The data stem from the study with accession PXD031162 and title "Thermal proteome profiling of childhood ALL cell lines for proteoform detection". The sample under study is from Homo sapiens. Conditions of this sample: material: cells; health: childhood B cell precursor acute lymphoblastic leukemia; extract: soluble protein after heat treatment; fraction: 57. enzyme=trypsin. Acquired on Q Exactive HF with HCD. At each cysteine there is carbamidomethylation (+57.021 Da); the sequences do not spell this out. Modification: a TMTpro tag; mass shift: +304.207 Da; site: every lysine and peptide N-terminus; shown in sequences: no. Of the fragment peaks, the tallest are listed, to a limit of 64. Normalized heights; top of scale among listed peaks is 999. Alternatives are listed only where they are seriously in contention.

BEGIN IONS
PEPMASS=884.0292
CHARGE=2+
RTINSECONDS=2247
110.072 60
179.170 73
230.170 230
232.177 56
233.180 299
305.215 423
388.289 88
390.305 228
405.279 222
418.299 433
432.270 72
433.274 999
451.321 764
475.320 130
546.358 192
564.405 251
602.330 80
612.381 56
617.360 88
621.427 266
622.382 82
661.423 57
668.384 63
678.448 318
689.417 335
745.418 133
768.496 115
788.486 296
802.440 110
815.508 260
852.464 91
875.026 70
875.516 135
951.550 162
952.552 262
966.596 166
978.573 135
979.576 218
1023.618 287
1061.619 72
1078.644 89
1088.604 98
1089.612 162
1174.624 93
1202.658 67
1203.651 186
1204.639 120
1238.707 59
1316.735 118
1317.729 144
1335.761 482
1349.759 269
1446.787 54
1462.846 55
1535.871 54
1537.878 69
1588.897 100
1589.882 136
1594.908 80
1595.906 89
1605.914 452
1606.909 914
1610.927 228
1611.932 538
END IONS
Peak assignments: imm(H) 110.07, whole tag 305.22, a1 390.31, b1 418.30, y1 451.32, b2 475.32, b3 612.38, y3 622.38, precursor-H2O^2 875.03, precursor-NH3^2 875.52, b10 1316.74, b10 iso1 1317.73, y10 1349.76
Possible identities:
1. LGHSFSLVGNK (prob. 65%)
2. anything else (prob. 35%)
Measured neutral mass: 1766.044 Da
Probable second peptide in the scan: QPSQGPTFGIK, 2+, precursor 884.52. Ions: y2 564.41, b3 617.36, y3 621.43, b4 745.42, y4 768.50, b5 802.44, y6 966.60, y7 1023.62, y9 1238.71, y10 1335.76